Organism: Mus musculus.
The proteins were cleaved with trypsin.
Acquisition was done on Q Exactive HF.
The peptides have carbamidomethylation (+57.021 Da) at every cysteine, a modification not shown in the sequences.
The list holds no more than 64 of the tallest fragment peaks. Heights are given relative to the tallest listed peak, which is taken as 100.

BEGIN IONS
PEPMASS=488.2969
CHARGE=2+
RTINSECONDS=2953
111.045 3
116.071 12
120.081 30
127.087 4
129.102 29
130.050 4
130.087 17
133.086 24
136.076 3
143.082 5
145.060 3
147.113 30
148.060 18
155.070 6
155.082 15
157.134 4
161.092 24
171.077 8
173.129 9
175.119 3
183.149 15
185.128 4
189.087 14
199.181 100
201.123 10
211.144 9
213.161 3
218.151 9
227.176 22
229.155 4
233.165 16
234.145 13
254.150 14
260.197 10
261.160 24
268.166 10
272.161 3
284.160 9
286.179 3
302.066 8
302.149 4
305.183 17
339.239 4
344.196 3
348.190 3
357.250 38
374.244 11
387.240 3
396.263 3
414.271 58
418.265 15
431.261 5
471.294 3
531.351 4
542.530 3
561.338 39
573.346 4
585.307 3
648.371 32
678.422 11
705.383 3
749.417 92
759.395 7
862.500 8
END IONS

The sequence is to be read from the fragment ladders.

A neutral mass of 974.579 Da follows from the precursor at m/z 488.2969 with charge 2+.

y series | from C-terminus | start H2O + H+ (19.018):
y1 147.113: +128.095 = K
y2 260.197: +113.084 = L/I
y3 357.250: +97.053 = P
y4 414.271: +57.021 = G
y5 561.338: +147.067 = F
y6 648.371: +87.033 = S
y7 749.417: +101.046 = T
y8 862.500: +113.083 = L/I
From: last y ion; to: whole peptide (MH+); difference: 113.09 = L/I

Answer: the peptide is LLTSFGPLK, with calculated mass 974.580 Da. The ladders do not distinguish L from I.

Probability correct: 99%
Ions assigned:
* 120.08 = immonium F
* 127.09 = internal-GP-CO
* 129.10 = y1-H2O
* 130.09 = y1-NH3
* 147.11 = y1
* 155.08 = internal-GP
* 161.09 = internal-TS-CO
* 171.08 = internal-TS-H2O
* 183.15 = internal-PL-CO
* 189.09 = internal-TS
* 199.18 = a2
* 211.14 = internal-PL
* 227.18 = b2
* 260.20 = y2
* 268.17 = internal-GPL
* 302.15 = internal-FGP
* 339.24 = y3-H2O
* 357.25 = y3
* 396.26 = y4-H2O
* 414.27 = y4
* 561.34 = y5
* 648.37 = y6
* 749.42 = y7
* 862.50 = y8